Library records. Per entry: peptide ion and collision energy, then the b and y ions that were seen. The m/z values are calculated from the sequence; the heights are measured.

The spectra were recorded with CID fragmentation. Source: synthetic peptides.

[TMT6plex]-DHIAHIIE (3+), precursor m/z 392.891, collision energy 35
```
148.060 210 [y1]
241.632 40 [b2++]
261.145 110 [y2]
298.174 30 [b3++]
333.692 20 [b4++]
345.197 30 [b1]
348.208 40 [y6++]
374.229 20 [y3]
402.222 580 [b5++]
416.737 10 [y7++]
458.764 1000 [b6++]
482.256 80 [b2]
511.287 200 [y4]
515.306 820 [b7++]
582.325 50 [y5]
595.340 10 [b3]
666.377 50 [b4]
695.409 10 [y6]
```

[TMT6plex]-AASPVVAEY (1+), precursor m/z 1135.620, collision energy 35
```
372.244 130 [b2]
459.276 390 [b3]
556.329 20 [b4]
655.398 640 [b5]
677.350 70 [y6]
754.466 880 [b6]
764.383 20 [y7]
825.503 680 [b7]
954.546 1000 [b8]
```

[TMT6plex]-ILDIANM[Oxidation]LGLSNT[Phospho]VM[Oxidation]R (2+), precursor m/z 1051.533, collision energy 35
```
322.154 50 [y2]
343.254 340 [b1]
421.223 160 [y3]
456.338 180 [b2]
487.212 50 [y8++]
543.754 30 [y9++]
571.365 1000 [b3]
602.237 110 [y4]
617.272 40 [y10++]
674.293 140 [y11++]
684.449 200 [b4]
709.812 50 [y12++]
716.280 70 [y5]
755.486 290 [b5]
766.354 80 [y13++]
803.312 210 [y6]
823.868 200 [y14++]
869.529 230 [b6]
880.410 80 [y15++]
916.396 430 [y7]
973.417 550 [y8]
1016.565 330 [b7]
1086.501 100 [y9]
1129.649 310 [b8]
1186.670 140 [b9]
1233.537 80 [y10]
1299.754 300 [b10]
1347.580 90 [y11]
1386.786 120 [b11]
1418.617 120 [y12]
1500.829 150 [b12]
1531.701 290 [y13]
1646.728 100 [y14]
1681.843 30 [b13]
1759.812 280 [y15]
1780.912 20 [b14]
1927.947 70 [b15]
```

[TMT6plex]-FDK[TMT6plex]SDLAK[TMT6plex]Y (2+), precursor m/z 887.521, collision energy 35
```
377.239 50 [b1]
492.266 300 [b2]
526.295 70 [b5++]
539.339 150 [y2]
582.837 20 [b6++]
610.376 120 [y3]
618.355 30 [b7++]
641.892 760 [y7++]
699.406 120 [y8++]
723.460 980 [y4]
796.984 990 [b8++]
838.487 80 [y5]
849.523 90 [b3]
925.519 100 [y6]
936.555 40 [b4]
1051.582 1000 [b5]
1164.667 90 [b6]
1235.704 130 [b7]
1282.777 260 [y7]
1397.804 60 [y8]
```

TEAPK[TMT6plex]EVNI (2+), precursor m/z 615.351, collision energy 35
```
231.098 130 [b2]
246.145 200 [y2]
302.135 110 [b3]
345.213 70 [y3]
378.726 20 [b5++]
399.187 90 [b4]
416.260 60 [y5++]
443.248 110 [b6++]
464.787 1000 [y6++]
474.256 60 [y4]
492.782 420 [b7++]
500.305 940 [y7++]
549.803 790 [b8++]
564.827 110 [y8++]
756.445 90 [b5]
831.514 20 [y5]
885.488 140 [b6]
928.567 360 [y6]
984.556 510 [b7]
999.604 120 [y7]
```

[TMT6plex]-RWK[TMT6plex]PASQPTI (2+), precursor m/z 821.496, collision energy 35
```
330.202 90 [y3]
386.271 60 [b1]
535.824 40 [y8++]
545.293 10 [y5]
549.353 80 [b5++]
572.351 30 [b2]
592.869 130 [b6++]
656.898 1000 [b7++]
705.424 150 [b8++]
713.383 150 [y7]
755.948 550 [b9++]
929.609 250 [b3]
1070.641 40 [y8]
1097.698 60 [b5]
1184.730 60 [b6]
1256.720 60 [y9]
1312.789 320 [b7]
```

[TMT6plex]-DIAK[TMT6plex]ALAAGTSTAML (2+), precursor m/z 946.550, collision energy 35
```
345.197 48 [b1]
458.281 24 [b2]
522.259 36 [y5]
529.318 24 [b3]
571.371 181 [b7++]
606.889 157 [b8++]
635.400 120 [b9++]
685.924 253 [b10++]
729.440 157 [b11++]
751.365 24 [y8]
779.964 265 [b12++]
815.482 1000 [b13++]
822.403 24 [y9]
881.003 795 [b14++]
886.576 108 [b4]
957.613 72 [b5]
1070.697 193 [b6]
1141.734 205 [b7]
1212.772 145 [b8]
1269.793 36 [b9]
1363.782 24 [y12]
1370.841 36 [b10]
1434.819 24 [y13]
1457.873 12 [b11]
1547.903 36 [y14]
```

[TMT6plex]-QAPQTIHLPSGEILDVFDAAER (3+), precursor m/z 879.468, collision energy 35
```
358.229 40 [b1]
375.199 20 [y3]
429.266 100 [b2]
446.236 120 [y4]
461.717 10 [y8++]
503.288 670 [b7++]
526.319 30 [b3]
559.830 580 [b8++]
561.263 40 [y5]
574.801 20 [y10++]
608.356 20 [b9++]
651.872 50 [b10++]
654.377 40 [b4]
667.833 40 [y12++]
680.383 40 [b11++]
708.331 90 [y6]
711.349 50 [y13++]
744.904 230 [b12++]
755.425 200 [b5]
759.875 220 [y14++]
801.446 180 [b13++]
807.400 180 [y7]
816.417 210 [y15++]
857.988 500 [b14++]
868.509 570 [b6]
884.947 10 [y16++]
915.502 240 [b15++]
922.427 130 [y8]
941.489 40 [y17++]
965.036 100 [b16++]
992.013 20 [y18++]
1005.568 150 [b7]
1035.510 220 [y9]
1038.570 100 [b17++]
1056.042 40 [y19++]
1096.083 150 [b18++]
1104.568 30 [y20++]
1118.652 190 [b8]
1131.602 60 [b19++]
1140.087 20 [y21++]
1148.595 80 [y10]
1167.121 50 [b20++]
1231.642 90 [b21++]
1277.637 40 [y11]
1334.659 40 [y12]
1421.691 30 [y13]
1518.743 1000 [y14]
1601.885 50 [b13]
1631.828 50 [y15]
1768.886 10 [y16]
```

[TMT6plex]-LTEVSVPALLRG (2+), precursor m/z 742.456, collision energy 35
```
313.703 24 [y6++]
343.254 452 [b1]
345.224 48 [y3]
406.753 24 [y8++]
444.302 143 [b2]
456.287 429 [y9++]
458.309 71 [y4]
520.809 48 [y10++]
529.346 95 [y5]
573.345 595 [b3]
626.398 905 [y6]
672.413 405 [b4]
704.940 1000 [b11++]
725.467 405 [y7]
759.445 524 [b5]
812.499 476 [y8]
858.513 619 [b6]
911.567 452 [y9]
955.566 48 [b7]
1026.603 167 [b8]
1040.610 191 [y10]
1139.687 119 [b9]
1141.658 643 [y11]
1252.771 48 [b10]
```

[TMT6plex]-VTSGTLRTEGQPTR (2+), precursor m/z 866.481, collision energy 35
```
329.239 104 [b1]
373.219 62 [y3]
430.286 21 [b2]
517.318 42 [b3]
558.299 792 [y5]
587.835 21 [b9++]
608.326 21 [y11++]
651.842 42 [y12++]
675.387 21 [b5]
680.375 83 [b11++]
687.342 62 [y6]
702.365 42 [y13++]
728.901 62 [b12++]
779.425 271 [b13++]
788.472 1000 [b6]
944.573 104 [b7]
1045.620 42 [b8]
1057.575 21 [y9]
1158.623 42 [y10]
1174.663 771 [b9]
1215.644 21 [y11]
1359.743 146 [b11]
1403.724 42 [y13]
1557.843 125 [b13]
```

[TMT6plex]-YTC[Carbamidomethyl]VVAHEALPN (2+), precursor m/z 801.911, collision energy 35
```
230.114 10 [y2]
343.198 30 [y3]
530.776 40 [b7++]
595.297 170 [b8++]
630.816 620 [b9++]
680.336 10 [y6]
687.358 1000 [b10++]
735.884 140 [b11++]
753.380 30 [b4]
852.449 30 [b5]
923.486 40 [b6]
1060.545 20 [b7]
1260.624 10 [b9]
1373.708 70 [b10]
```

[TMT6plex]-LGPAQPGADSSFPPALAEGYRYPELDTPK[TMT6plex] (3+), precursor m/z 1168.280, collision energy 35
```
343.254 22 [b1]
376.276 112 [y1]
400.276 34 [b2]
473.328 101 [y2]
497.328 11 [b3]
514.795 11 [y7++]
568.366 45 [b4]
574.376 292 [y3]
674.377 34 [y9++]
689.403 45 [y4]
696.424 259 [b5]
784.420 157 [y11++]
793.477 22 [b6]
802.487 56 [y5]
848.941 22 [y12++]
850.498 22 [b7]
884.459 45 [y13++]
921.536 34 [b8]
931.530 22 [y6]
941.001 45 [y14++]
976.520 22 [y15++]
1025.046 34 [y16++]
1028.583 112 [y7]
1036.562 270 [b9]
1073.573 416 [y17++]
1123.594 101 [b10]
1147.107 1000 [y18++]
1156.597 112 [b21++]
1190.623 22 [y19++]
1191.646 34 [y8]
1210.627 56 [b11]
1234.139 214 [y20++]
1238.129 90 [b22++]
1286.655 34 [b23++]
1291.652 90 [y21++]
1327.171 22 [y22++]
1347.747 22 [y9]
1351.177 135 [b24++]
1355.682 45 [y23++]
1357.695 169 [b12]
1404.208 506 [y24++]
1407.719 22 [b25++]
1454.748 11 [b13]
1465.232 854 [b26++]
1468.237 67 [y25++]
1503.756 34 [y26++]
1510.810 22 [y10]
1551.800 22 [b14]
1564.282 79 [b28++]
1567.832 22 [y11]
1580.793 169 [y28++]
1622.838 22 [b15]
1696.874 22 [y12]
1936.001 67 [b18]
1993.023 22 [b19]
```

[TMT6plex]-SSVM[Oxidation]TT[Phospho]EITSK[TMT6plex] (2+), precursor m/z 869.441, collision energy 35
```
317.202 90 [b1]
376.276 420 [y1]
404.234 90 [b2]
463.308 150 [y2]
503.303 140 [b3]
564.355 350 [y3]
618.293 50 [y8++]
650.338 80 [b4]
667.827 10 [y9++]
677.440 230 [y4]
711.343 60 [y10++]
751.386 60 [b5]
806.482 1000 [y5]
987.496 50 [y6]
1061.442 50 [b7]
1088.544 50 [y7]
1174.526 160 [b8]
1235.579 50 [y8]
1275.574 20 [b9]
1334.648 20 [y9]
1362.606 70 [b10]
1421.680 50 [y10]
```